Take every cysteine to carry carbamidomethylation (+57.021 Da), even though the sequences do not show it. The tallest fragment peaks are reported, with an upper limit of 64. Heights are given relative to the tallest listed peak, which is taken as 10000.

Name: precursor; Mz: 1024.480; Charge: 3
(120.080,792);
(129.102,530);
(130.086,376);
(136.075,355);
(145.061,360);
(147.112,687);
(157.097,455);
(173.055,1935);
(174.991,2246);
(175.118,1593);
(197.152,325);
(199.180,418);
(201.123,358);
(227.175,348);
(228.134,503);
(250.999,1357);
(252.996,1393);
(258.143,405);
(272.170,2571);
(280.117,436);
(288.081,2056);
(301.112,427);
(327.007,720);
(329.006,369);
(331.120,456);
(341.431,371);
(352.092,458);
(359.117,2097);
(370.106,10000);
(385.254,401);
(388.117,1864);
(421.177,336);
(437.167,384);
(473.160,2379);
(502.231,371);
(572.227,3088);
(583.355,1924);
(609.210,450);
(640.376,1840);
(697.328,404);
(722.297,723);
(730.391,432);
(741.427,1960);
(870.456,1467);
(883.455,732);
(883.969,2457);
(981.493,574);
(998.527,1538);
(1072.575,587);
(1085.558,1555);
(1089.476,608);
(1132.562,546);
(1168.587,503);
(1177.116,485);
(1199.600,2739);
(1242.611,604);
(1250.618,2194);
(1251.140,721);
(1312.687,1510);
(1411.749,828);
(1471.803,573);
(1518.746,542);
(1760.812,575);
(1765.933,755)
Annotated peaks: 175.118 y1 +R, 272.170 y2 +P, 385.254 y3 +L, 583.355 y5 +PT, 640.376 y6 +G, 741.427 y7 +T, 870.456 y8 +E, 998.527 y9 +Q, 1085.558 y10 +S, 1199.600 y11 +N, 1312.687 y12 +L, 1411.749 y13 +V, 1250.618 y23++, 173.055 b1 +[+43.0058]-E, 288.081 b2 +D, 359.117 b3 +A, 473.160 b4 +N, 572.227 b5 +V, 981.493 y9-NH3, 1132.562 y21-H2O++, 145.061 a1, 331.120 a3, 228.134 internal LN, 301.112 internal DAN, 120.080 immonium F
Top candidate: [+43.0058]-EDANVFASAMMHALEVLNSQETGPTLPR
Confidence: fairly confident
Modified residues: carbamylation on the N-terminus
Molecular formula: C130H207N37O45S2
Share of listed intensity explained: 51%
Protein: Protein enabled homolog (ENAH, Q8N8S7)
Protein's organism: Homo sapiens
Measured neutral mass: 3070.418 Da
Order not shown by the fragments: F6-E15, P24-T25

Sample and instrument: The sample analysed here came from Homo sapiens. The sample: run type: fraction series; strain: HEK293; material: cells; dose: 1 mg peptide; fraction: 01. The peptides result from digestion with trypsin. MS2 fragmentation method: HCD.